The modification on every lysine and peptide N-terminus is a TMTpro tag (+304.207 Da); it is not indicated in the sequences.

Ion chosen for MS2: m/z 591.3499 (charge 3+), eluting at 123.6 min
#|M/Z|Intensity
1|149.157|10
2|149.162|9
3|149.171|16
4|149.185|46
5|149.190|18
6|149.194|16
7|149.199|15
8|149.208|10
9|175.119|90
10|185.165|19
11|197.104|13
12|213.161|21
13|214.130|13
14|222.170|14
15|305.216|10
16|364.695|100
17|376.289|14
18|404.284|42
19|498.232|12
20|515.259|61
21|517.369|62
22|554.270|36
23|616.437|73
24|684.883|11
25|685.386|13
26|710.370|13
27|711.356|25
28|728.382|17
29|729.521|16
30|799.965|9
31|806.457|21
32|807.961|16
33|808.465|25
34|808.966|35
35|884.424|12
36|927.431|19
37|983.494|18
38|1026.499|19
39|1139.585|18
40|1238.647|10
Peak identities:
364.70  y6^2+
175.12  y1
616.44  b3
517.37  b2
515.26  y4
404.28  b1
711.36  y6-NH3
213.16  LV internal
1026.50  y9-NH3
927.43  y8-NH3
185.17  LV-CO internal
1139.59  y10-NH3
728.38  y6
729.52  b4
376.29  a1
214.13  GR internal
710.37  y6-H2O
685.39  y12^2+ isotope
498.23  y4-NH3
684.88  y12^2+
1238.65  y11-NH3
305.22  whole tag
Sequence: VLVIVTDGRPQDR
Chance of being right: 99%
Modifications: only the fixed ones
Molecular formula: C71[13C]7H135N21[15N]2O23
Calculated mass: 1771.0277 Da
Intensity explained: 67%
Bonds covered: 7 of 12
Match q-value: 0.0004
Source protein: Matrilin-4 (Matn4, O89029)
Location: 143-155
Protein's organism: Mus musculus

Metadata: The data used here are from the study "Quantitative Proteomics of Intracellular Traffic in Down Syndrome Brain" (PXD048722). The sample was prepared from Mus musculus. Proteins were cut into peptides with trypsin. The spectra were recorded on Orbitrap Fusion.